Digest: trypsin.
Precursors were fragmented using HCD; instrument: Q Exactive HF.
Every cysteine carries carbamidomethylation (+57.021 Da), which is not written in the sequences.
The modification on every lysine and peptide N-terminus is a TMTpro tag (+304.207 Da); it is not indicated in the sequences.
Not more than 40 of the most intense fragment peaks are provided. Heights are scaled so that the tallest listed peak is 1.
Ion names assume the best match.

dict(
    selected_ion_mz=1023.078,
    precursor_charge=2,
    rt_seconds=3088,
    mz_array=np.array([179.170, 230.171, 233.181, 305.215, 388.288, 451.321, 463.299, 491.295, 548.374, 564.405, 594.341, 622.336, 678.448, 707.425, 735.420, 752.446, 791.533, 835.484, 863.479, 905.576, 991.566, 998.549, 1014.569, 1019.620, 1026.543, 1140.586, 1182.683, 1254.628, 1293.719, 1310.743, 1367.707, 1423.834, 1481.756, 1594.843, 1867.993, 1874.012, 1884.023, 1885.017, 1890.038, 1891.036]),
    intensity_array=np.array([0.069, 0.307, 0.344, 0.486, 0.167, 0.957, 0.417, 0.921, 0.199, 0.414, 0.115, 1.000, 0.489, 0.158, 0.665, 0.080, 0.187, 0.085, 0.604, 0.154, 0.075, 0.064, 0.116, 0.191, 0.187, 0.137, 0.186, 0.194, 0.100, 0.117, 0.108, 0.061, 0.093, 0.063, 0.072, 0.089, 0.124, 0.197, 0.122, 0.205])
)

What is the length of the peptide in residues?
11 residues.

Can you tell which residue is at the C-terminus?
Lysine, i.e. K.

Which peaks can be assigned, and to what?
451.321 y1 +K; 564.405 y2 +L; 678.448 y3 +N; 791.533 y4 +L; 905.576 y5 +N; 1019.620 y6 +N; 1182.683 y7 +Y; 1310.743 y8 +Q; 1423.834 y9 +I; 491.295 b1 +W; 622.336 b2 +M; 735.420 b3 +I; 863.479 b4 +Q; 1026.543 b5 +Y; 1140.586 b6 +N; 1254.628 b7 +N; 1367.707 b8 +L; 1481.756 b9 +N; 1594.843 b10 +L; 1293.719 y8-NH3; 463.299 a1; 594.341 a2; 707.425 a3; 835.484 a4; 998.549 a5; 1014.569 precursor-NH3++; 305.215 cleaved tag

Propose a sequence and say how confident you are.
WMIQYNNLNLK - 99%